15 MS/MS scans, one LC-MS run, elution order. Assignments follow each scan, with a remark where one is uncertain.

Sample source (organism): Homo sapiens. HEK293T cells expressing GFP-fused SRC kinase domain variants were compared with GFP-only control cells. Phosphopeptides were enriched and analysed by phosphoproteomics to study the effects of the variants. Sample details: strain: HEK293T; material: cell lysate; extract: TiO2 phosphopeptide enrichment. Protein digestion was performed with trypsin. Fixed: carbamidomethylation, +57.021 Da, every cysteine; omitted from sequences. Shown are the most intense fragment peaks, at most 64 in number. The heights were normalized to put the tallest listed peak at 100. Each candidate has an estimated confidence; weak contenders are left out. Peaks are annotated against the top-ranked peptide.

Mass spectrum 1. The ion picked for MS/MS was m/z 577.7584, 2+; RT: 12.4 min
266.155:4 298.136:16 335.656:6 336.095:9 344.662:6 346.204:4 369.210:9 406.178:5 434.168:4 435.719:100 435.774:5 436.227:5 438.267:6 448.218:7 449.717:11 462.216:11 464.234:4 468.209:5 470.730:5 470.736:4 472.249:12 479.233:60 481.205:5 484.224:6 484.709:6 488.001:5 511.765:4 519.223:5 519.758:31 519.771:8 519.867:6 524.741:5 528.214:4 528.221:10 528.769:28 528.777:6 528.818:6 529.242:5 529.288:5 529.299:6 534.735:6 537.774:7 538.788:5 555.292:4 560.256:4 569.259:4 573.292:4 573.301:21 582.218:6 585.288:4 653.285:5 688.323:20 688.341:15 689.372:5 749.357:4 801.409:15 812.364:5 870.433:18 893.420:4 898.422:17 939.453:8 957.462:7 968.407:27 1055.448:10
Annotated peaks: y4 at 472.249; y5 +T at 573.301; y6 +D at 688.323; y6²⁺ at 344.662; y7 +L at 801.409; y8 +S(ph) at 968.407; y8²⁺ at 484.709; y9 +S at 1055.448; y9²⁺ at 528.221; b5 at 582.218; y5-H2O at 555.292; y6-H2O²⁺ at 335.656; y8-H3PO4 at 870.433; y8-H3PO4²⁺ at 435.719; y9-H3PO4 at 957.462; y9-H3PO4²⁺ at 479.233; y9-H2O²⁺ at 519.223; b3-H2O at 336.095; b4-H3PO4 at 369.210; b6-H3PO4 at 585.288; p-H3PO4²⁺ at 528.769
Interpretation: VSS(ph)LDTSTHK
Probability correct: 0.99
Formula: C44H76N13O21P
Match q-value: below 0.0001
Order not shown by the fragments: S7-K10

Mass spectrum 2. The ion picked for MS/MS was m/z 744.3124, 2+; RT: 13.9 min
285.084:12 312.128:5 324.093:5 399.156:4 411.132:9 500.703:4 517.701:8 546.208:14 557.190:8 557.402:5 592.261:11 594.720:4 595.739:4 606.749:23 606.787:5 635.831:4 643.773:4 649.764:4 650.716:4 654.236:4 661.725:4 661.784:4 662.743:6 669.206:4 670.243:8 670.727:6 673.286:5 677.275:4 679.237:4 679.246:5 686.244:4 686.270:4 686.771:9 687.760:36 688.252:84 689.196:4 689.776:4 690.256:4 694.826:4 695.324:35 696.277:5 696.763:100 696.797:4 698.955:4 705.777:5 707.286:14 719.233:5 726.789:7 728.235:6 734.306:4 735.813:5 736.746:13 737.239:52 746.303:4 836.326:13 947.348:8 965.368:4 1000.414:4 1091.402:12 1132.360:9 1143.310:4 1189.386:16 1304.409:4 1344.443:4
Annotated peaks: y9 at 1000.414; y9²⁺ at 500.703; y11²⁺ +PD at 606.749; y12-H2O²⁺ at 661.784; b8-H2O at 965.368; b12-NH3²⁺ at 662.743; p-H3PO4²⁺ at 695.324; p-NH3²⁺ at 735.813
Interpretation: FQPDGRS(ph)DESAAK
Probability correct: 0.40
Competing matches: FQPDGRSDES(ph)AAK, probability 0.20; anything else, probability 0.40
The doubt is over which residue is modified.

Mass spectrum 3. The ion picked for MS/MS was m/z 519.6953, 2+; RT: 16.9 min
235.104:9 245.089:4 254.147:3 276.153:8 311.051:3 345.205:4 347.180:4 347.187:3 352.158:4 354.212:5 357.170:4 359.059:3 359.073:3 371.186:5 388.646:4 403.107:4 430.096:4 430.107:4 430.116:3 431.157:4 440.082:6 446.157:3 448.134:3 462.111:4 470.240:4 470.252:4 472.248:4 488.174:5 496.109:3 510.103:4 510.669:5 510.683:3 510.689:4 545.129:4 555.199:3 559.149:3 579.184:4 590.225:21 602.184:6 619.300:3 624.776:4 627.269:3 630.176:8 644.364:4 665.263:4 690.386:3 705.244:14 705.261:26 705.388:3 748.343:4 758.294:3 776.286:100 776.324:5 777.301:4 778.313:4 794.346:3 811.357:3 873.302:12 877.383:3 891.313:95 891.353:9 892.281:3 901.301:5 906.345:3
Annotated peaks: y2 +EK at 276.153; y3 +A at 347.187; y4 +Y(ph) at 590.225; y5 +D at 705.244; y6 +A at 776.286; y6²⁺ at 388.646; y7 +D at 891.313; y7²⁺ at 446.157; b7 at 892.281; y7-H2O at 873.302; b2-H2O at 245.089; b4-H2O at 431.157; a2 at 235.104; p-H2O²⁺ at 510.689; DADY(ph) internal at 545.129
Interpretation: FDADY(ph)AEK
Probability correct: 0.99
Formula: C43H60N9O19P
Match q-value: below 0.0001
Order not shown by the fragments: none

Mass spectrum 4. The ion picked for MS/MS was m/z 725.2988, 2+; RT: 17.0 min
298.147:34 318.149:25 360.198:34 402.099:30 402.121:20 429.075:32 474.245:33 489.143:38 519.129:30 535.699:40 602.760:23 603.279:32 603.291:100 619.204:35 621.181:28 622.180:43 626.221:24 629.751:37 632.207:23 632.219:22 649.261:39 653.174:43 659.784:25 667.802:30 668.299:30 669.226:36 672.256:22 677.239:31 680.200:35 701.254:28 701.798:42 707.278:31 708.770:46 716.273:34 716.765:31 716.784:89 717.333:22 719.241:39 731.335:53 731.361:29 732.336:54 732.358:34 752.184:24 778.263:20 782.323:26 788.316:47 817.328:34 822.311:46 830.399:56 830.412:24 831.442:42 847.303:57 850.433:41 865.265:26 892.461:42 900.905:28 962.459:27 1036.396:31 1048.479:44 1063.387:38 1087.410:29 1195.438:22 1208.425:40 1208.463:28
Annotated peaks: y3 +GQR at 360.198; y4 +N at 474.245; y5 +E at 603.279; y6 +Q at 731.335; y7 +V at 830.412; y9 +SM at 1048.479; b3 +TGY(ph) at 402.099; b4 +S at 489.143; b6 +MV at 719.241; b7 +Q at 847.303; p-NH3²⁺ at 716.784; SMV internal at 318.149; GY(ph)SM internal at 519.129
Interpretation: TGY(ph)SMVQENGQR
Probability correct: 0.99
Formula: C55H89N18O24PS
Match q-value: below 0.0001
Order not shown by the fragments: T1-Y3, G10-R12

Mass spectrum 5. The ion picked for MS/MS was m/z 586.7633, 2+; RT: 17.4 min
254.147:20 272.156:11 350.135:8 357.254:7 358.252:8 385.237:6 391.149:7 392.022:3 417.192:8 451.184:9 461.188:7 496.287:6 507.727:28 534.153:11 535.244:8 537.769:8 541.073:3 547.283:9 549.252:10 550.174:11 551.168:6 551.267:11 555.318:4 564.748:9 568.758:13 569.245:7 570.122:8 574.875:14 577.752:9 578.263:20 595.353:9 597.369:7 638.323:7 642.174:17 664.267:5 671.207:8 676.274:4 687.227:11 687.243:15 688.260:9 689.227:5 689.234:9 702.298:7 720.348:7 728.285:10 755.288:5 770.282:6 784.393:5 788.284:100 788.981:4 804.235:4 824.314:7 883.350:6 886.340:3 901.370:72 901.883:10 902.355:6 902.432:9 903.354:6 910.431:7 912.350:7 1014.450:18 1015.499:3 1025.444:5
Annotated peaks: y3 +CY(ph)K at 550.174; y4 +H at 687.227; y5 +T at 788.284; y6 +I at 901.370; y6²⁺ at 451.184; y7 +L at 1014.450; y7²⁺ at 507.727; b3 +GTL at 272.156; b4 +I at 385.237; y5-H2O at 770.282; y6-H2O at 883.350; y8-H2O²⁺ at 549.252; b3-H2O at 254.147; p-H3PO4²⁺ at 537.769; p-H2O²⁺ at 577.752; THCY(ph) internal at 642.174
Interpretation: GTLITHCY(ph)K
Probability correct: 0.99
Formula: C48H78N13O17PS
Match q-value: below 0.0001
Order not shown by the fragments: G1-T2, C7-K9

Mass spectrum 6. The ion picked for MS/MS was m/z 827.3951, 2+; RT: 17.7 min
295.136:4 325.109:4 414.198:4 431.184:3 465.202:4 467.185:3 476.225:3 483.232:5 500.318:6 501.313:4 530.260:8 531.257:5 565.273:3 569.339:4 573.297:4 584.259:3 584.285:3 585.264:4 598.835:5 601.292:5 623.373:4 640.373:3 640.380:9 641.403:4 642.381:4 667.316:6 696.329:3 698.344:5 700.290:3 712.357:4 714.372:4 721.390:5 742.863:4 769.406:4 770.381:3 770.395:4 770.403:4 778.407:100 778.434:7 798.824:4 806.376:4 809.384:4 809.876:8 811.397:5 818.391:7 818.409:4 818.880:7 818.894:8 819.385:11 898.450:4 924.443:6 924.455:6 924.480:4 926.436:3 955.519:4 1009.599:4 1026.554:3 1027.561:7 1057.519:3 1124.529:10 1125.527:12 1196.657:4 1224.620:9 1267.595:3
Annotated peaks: y4 at 500.318; y7 +KS(ph)E at 924.455; b5 at 601.292; y8-H3PO4 at 955.519; b5-NH3 at 584.259; a5 at 573.297; p-H3PO4²⁺ at 778.407; p-H2O²⁺ at 818.391; p-NH3²⁺ at 818.880; p-H2O²⁺+i at 818.894; p-NH3²⁺+i at 819.385
Interpretation: TNEKQEKS(ph)EKPQK
Probability correct: 0.90
Formula: C65H113N20O28P
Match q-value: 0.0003
Order not shown by the fragments: T1-Q5, K7-E9, K10-K13

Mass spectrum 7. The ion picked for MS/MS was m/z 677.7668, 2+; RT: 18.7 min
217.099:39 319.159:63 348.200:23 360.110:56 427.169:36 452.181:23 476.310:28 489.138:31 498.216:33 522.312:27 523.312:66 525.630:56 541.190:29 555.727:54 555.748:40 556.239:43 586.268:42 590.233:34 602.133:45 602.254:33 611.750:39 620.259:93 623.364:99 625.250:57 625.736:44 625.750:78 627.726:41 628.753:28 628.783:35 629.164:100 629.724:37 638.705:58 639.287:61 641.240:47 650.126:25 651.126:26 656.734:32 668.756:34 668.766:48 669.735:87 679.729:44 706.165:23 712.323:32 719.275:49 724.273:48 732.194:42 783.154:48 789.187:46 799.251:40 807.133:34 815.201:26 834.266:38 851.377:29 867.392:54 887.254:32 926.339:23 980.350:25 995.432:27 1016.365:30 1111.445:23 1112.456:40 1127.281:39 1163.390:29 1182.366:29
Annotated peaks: y4 at 522.312; y5 +T at 623.364; y7 +EY(ph) at 995.432; y7²⁺ at 498.216; y8²⁺ +D at 555.727; y9²⁺ +E at 620.259; b3 +DED at 360.110; b4 +E at 489.138; y9-NH3²⁺ at 611.750; b6-H2O at 815.201; p-H3PO4²⁺ at 628.783; p-H2O²⁺ at 668.766; PLH internal at 348.200
Interpretation: DEDEY(ph)TPLHR
Probability correct: 0.98
Formula: C54H80N15O24P
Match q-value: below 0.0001
Order not shown by the fragments: P7-R10

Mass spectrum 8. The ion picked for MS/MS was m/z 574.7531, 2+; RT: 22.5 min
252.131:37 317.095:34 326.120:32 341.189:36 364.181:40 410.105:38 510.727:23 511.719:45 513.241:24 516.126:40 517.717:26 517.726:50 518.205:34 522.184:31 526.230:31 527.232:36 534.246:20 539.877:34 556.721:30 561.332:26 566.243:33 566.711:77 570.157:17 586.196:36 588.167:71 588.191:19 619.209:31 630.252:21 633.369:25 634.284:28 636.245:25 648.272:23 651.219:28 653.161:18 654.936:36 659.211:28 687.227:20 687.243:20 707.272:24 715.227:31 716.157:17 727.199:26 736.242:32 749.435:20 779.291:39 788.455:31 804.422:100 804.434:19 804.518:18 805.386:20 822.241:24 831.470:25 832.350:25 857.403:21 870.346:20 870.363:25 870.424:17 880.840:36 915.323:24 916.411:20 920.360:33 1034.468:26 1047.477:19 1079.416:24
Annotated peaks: y5 at 561.332; y7 +EN at 804.422; b4 at 588.167; b5 +V at 687.243; b4-H2O at 570.157; a2 at 317.095; p-NH3²⁺ at 566.243
Interpretation: TY(ph)ENVLSSR
Probability correct: 0.75
Competing matches: T(ph)YENVLSSR, probability 0.15
The doubt is over which residue is modified.

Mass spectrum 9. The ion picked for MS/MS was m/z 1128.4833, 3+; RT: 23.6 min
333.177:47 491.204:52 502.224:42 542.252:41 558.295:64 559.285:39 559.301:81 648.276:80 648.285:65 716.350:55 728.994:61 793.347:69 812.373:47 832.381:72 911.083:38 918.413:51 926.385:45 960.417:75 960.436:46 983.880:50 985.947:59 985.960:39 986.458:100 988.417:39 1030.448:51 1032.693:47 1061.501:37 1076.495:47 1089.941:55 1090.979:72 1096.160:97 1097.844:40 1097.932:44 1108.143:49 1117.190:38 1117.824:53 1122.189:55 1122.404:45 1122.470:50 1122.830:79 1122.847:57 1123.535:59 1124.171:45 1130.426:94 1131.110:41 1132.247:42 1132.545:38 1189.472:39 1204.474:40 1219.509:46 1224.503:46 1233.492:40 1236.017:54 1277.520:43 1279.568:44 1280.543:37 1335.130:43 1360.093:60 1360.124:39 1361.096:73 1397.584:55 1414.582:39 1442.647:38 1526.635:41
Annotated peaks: y3 +GEK at 333.177; y5 +PQ at 558.295; y7 +GT at 716.350; y9 +SD at 918.413; y21²⁺ at 1090.979; b4 at 502.224; b8 at 960.417; b19²⁺ at 1097.932; b22²⁺ +SIA at 1233.492; b21-NH3²⁺ at 1189.472; b22-H2O²⁺ at 1224.503; p-H2O³⁺ at 1122.470
Interpretation: REESPM(ox)DVDQPS(ph)PSAQDTQSIASDGTPQGEK
Probability correct: 0.55
Competing matches: REESPM(ox)DVDQPSPS(ph)AQDTQSIASDGTPQGEK, probability 0.10; REESPM(ox)DVDQPSPSAQDTQS(ph)IASDGTPQGEK, probability 0.10; REESPM(ox)DVDQPSPSAQDT(ph)QSIASDGTPQGEK, probability 0.05; anything else, probability 0.20
The doubt is over which residue is modified.

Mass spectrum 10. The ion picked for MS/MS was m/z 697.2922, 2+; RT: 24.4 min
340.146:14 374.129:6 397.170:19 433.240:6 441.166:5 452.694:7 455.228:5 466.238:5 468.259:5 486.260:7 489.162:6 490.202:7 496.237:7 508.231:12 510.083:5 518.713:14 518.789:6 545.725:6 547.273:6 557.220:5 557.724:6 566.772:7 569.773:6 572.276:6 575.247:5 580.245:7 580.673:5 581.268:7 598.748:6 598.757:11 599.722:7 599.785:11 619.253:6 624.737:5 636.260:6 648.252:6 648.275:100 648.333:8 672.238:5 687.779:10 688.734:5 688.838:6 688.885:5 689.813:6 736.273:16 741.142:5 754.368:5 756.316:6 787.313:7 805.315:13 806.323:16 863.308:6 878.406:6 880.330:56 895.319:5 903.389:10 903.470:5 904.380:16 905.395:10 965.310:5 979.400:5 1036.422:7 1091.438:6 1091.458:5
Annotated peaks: y5 at 736.273; y7 +GS at 880.330; y8 +V at 979.400; y8²⁺ at 490.202; y9 +G at 1036.422; y9²⁺ at 518.713; y10²⁺ +I at 575.247; y7-NH3 at 863.308; b3-H2O at 340.146; b4-H2O at 397.170; b5-H2O at 496.237
Interpretation: EDIGVGSY(ph)SVCK
Probability correct: 0.90
Formula: C55H89N14O24PS
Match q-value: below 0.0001
Order not shown by the fragments: E1-D2, G6-S7, Y8-K12

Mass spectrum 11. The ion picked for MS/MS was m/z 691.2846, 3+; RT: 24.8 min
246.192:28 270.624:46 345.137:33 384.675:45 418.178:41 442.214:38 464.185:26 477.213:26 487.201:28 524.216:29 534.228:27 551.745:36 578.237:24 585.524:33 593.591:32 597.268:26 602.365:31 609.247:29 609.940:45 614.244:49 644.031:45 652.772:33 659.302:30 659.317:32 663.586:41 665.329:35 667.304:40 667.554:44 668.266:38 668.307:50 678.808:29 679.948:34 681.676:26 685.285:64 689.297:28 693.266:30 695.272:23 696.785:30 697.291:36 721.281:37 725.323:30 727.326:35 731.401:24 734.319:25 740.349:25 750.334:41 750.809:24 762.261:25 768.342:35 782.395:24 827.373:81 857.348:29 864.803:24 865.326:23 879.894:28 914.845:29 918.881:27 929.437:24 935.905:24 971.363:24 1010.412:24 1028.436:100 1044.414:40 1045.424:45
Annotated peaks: y6 at 740.349; y7 +S at 827.373; y9 +GC at 1044.414; b6 at 667.304; b7 +T at 768.342; b7²⁺ at 384.675; b9 +ME at 1028.436; y10-H2O²⁺ at 578.237; b7-H2O at 750.334; b9-H2O at 1010.412; b10-H2O²⁺ at 534.228; b11-H2O²⁺ at 614.244; p-H2O³⁺ at 685.285; y9+i at 1045.424
Interpretation: AMHQAQTMEGCSS(ph)PMVVK
Probability correct: 0.80
Competing matches: AMHQAQTMEGCS(ph)SPMVVK, probability 0.10
The doubt is over which residue is modified.

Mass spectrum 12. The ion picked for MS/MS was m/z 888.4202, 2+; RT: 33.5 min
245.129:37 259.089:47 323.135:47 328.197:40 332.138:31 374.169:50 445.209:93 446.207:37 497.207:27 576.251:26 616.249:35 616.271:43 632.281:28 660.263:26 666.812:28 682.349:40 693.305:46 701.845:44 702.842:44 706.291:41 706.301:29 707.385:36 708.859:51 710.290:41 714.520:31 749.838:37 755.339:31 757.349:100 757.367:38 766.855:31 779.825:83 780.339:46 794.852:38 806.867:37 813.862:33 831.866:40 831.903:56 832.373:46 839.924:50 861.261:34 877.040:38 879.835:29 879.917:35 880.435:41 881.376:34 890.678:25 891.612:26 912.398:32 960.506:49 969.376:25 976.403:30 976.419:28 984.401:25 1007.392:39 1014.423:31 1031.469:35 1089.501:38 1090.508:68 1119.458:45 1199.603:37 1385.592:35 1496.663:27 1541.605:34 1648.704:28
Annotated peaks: y7 at 976.419; y8 +L at 1089.501; y11²⁺ +AIE at 701.845; y13²⁺ +ME at 831.866; b2 +IM at 245.129; b3 +E at 374.169; b4 +A at 445.209; y12-H2O²⁺ at 757.349; b13-NH3²⁺ at 806.867; p-NH3²⁺ at 879.917; y13²⁺+i at 832.373
Interpretation: IMEAIELY(ph)REETAK
Probability correct: 0.75
Competing matches: IMEAIELYREET(ph)AK, probability 0.15
The doubt is over which residue is modified.

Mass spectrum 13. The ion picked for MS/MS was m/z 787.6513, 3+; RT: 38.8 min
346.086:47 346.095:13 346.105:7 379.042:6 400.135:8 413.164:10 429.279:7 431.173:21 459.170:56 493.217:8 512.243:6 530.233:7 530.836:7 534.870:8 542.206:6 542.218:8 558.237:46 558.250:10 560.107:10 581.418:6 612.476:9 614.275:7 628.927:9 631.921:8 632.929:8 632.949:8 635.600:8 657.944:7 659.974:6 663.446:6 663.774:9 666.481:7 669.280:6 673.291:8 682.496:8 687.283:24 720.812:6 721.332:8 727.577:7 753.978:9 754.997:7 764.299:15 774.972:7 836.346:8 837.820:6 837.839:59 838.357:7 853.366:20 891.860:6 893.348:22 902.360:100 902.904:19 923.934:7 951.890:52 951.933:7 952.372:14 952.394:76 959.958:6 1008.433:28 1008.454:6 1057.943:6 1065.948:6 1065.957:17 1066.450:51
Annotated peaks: y8²⁺ at 542.206; y12²⁺ at 764.299; y13²⁺ +F at 837.839; y14²⁺ +E at 902.360; y15²⁺ +V at 951.890; y16²⁺ +L at 1008.433; y17²⁺ +D at 1065.948; b3 +DDD at 346.086; b4 +L at 459.170; b5 +V at 558.237; b6 +E at 687.283; y8-H3PO4²⁺ at 493.217; y10-H3PO4²⁺ at 614.275; y14-H3PO4²⁺ at 853.366; y14-H2O²⁺ at 893.348; y15-H3PO4²⁺ at 902.904; b6-H2O at 669.280; a4 at 431.173; p-H3PO4³⁺ at 754.997; y15²⁺+i at 952.394
Interpretation: DDDLVEFSDLES(ph)EDDERPR
Probability correct: 0.90
Formula: C93H142N25O45P
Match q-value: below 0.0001
Order not shown by the fragments: S8-E11, S12-R19

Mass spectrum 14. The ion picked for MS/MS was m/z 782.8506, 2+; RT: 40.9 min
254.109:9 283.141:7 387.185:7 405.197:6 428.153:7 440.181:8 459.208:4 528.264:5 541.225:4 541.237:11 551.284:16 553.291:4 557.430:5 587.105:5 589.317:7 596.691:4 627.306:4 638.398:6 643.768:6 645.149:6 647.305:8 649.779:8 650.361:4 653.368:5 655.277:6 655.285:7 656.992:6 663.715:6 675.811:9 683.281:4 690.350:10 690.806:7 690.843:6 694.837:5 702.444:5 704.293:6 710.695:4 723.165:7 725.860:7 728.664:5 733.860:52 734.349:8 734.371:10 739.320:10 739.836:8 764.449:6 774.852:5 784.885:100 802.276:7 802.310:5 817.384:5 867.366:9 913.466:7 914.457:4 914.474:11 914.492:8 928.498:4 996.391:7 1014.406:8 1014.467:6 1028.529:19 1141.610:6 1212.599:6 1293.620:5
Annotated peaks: y5 at 551.284; y6 +V at 650.361; y11²⁺ at 655.285; y12²⁺ +A at 690.806; y13²⁺ +P at 739.320; b7 at 802.276; b9 +IV at 1014.406; y4-NH3 at 387.185; y13-H3PO4²⁺ at 690.350; b5-H3PO4 at 440.181; b6-H3PO4 at 541.225; b7-H3PO4 at 704.293; b8-H3PO4 at 817.384; b9-H2O at 996.391; p-H3PO4²⁺ at 733.860
Interpretation: SPAS(ph)DTYIVFGEAK
Probability correct: 0.45
Competing matches: SPASDT(ph)YIVFGEAK, probability 0.35; SPASDTY(ph)IVFGEAK, probability 0.10; S(ph)PASDTYIVFGEAK, probability 0.10
The doubt is over which residue is modified.

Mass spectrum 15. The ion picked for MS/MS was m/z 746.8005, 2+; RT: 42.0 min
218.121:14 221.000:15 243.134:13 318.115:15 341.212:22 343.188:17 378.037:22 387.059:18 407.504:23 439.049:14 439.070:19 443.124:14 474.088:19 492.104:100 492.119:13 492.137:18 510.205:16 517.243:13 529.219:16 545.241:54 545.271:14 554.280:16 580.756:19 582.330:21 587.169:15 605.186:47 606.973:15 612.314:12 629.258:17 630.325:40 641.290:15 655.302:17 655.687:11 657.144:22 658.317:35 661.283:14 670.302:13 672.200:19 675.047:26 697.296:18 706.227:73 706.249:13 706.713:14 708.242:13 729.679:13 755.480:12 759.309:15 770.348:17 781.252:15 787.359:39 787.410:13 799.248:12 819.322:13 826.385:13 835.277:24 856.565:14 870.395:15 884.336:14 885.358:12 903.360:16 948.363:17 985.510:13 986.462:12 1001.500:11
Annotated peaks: y3 +DDY(ph) at 492.104; y4 +L at 605.186; y5 +T at 706.227; y6 +E at 835.277; y7 +I at 948.363; b5 at 545.241; b6 +I at 658.317; b7 +E at 787.359; b9 +TL at 1001.500; y3-H2O at 474.088; y4-H2O at 587.169; b6-NH3 at 641.290; b7-NH3 at 770.348; b8-H2O at 870.395; a5 at 517.243; a6 at 630.325
Interpretation: LNMGEIETLDDY(ph)
Probability correct: 0.90
Formula: C60H94N13O27PS
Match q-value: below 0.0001
Order not shown by the fragments: L1-E5, D10-Y12